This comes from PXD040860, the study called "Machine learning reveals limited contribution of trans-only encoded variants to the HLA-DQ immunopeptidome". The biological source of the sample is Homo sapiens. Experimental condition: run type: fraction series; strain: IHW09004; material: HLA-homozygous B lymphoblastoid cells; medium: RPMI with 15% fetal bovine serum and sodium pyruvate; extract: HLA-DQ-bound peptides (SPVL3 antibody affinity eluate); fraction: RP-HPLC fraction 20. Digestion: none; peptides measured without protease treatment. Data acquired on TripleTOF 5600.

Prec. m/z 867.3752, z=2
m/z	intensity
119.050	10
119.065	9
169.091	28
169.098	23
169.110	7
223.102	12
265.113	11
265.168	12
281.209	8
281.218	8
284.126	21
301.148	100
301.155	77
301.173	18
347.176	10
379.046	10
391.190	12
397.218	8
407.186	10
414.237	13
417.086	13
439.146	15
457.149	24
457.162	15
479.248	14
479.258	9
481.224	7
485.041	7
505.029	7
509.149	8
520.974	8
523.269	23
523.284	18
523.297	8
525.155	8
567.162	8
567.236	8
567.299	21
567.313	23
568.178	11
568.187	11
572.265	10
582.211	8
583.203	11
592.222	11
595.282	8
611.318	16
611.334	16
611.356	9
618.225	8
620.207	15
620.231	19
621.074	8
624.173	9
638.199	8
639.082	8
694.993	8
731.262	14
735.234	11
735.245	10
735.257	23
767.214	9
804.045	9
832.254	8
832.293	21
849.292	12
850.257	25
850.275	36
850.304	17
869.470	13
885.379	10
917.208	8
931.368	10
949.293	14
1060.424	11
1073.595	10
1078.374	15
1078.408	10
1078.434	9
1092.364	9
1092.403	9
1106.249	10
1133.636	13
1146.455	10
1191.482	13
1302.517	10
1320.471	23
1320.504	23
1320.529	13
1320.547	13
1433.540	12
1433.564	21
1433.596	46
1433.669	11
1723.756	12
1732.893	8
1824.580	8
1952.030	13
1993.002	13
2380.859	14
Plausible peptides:
1. IEPEDDYDDVEIPAN (high)
Modified residues: none
Monoisotopic mass: 1732.7316 Da
Intensity explained: 16%
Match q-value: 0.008
Protein match: SLP adapter and CSK-interacting membrane protein (SCIMP, Q6UWF3)
Organism: Homo sapiens
Observed mass: 1732.736 Da
Fragment matches: y(3)-NH3 (284.126) | y(3) (301.148) | y(4) (414.237) | b(9) (1092.403) | b(10) (1191.482) | b(11)-H2O (1302.517) | b(11) (1320.504) | b(12) (1433.596)